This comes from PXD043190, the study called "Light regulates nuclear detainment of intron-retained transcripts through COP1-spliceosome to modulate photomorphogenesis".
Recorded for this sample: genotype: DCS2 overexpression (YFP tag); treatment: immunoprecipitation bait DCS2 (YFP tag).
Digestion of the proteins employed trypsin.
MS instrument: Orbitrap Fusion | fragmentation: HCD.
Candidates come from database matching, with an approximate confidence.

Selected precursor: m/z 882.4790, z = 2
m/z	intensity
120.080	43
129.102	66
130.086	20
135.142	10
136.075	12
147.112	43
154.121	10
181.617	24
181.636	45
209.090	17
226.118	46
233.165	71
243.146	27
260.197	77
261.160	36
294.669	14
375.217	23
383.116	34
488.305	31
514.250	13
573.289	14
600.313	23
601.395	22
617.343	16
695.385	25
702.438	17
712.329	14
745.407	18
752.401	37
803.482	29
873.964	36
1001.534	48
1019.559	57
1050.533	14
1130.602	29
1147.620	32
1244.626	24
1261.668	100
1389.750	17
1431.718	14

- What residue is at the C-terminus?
  Lysine, K.

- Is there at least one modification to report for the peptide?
  No, none to report.

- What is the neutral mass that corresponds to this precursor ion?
  M = (m/z − 1.00728) × 2 = 1762.943 Da.

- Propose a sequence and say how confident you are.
  FINKNQSETTLLDLK
P(correct): 0.99

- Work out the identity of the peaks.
  y11 at 1261.668, y2 at 260.197, a2 at 233.165, y1-18 at 129.102, y9 at 1019.559, y9-18 at 1001.534, y1 at 147.112, F immonium at 120.080, y13^2 at 752.401, precursor-17^2 at 873.964, b2 at 261.160, y10 at 1147.620, y4 at 488.305, y7 at 803.482, y10-17 at 1130.602, b2-18 at 243.146, b12^2 at 695.385, y11-17 at 1244.626, b5-17 at 600.313, y3 at 375.217, y5 at 601.395, y1-17 at 130.086, b6 at 745.407, b12 at 1389.750, y6 at 702.438, b5 at 617.343, b10-18^2 at 573.289

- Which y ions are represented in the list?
  y1, y2, y3, y4, y5, y6, y7, y9, y10, y11 and y13.

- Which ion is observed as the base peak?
  m/z 1261.668 represents y11, namely the last 11 residues (NQSETTLLDLK), charge 1+.